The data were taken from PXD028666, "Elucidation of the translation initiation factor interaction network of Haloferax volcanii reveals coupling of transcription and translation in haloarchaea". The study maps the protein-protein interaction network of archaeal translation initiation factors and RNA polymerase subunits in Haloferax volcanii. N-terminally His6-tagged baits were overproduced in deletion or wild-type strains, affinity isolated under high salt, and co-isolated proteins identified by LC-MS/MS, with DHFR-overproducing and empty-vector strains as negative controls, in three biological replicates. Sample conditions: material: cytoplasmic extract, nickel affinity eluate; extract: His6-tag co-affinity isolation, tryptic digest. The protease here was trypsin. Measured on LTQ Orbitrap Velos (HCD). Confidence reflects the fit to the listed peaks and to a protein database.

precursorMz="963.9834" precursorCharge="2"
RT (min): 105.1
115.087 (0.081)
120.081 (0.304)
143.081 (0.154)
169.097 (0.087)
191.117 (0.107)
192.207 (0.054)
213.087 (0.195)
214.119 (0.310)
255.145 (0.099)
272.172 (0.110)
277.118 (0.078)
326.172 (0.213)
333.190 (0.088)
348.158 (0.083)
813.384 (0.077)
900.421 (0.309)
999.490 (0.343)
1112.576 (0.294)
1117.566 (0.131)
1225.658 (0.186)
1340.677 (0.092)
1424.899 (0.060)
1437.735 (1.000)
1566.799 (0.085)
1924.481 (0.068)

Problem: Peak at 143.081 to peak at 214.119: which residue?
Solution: The residue mass of alanine (A) is 71.037, which matches the gap of 71.038.

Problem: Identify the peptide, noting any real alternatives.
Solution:
1) AAAFEPDIIVSGYSAYPR (confidence 99%)

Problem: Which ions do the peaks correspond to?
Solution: [(115.087, "a2"), (120.081, "imm F"), (143.081, "b2"), (213.087, "internal PD"), (214.119, "b3"), (255.145, "y2-NH3"), (272.172, "y2"), (277.118, "internal FE"), (326.172, "internal PDI"), (348.158, "internal AFE"), (813.384, "y7"), (900.421, "y8"), (999.490, "y9"), (1112.576, "y10"), (1225.658, "y11"), (1340.677, "y12"), (1437.735, "y13")]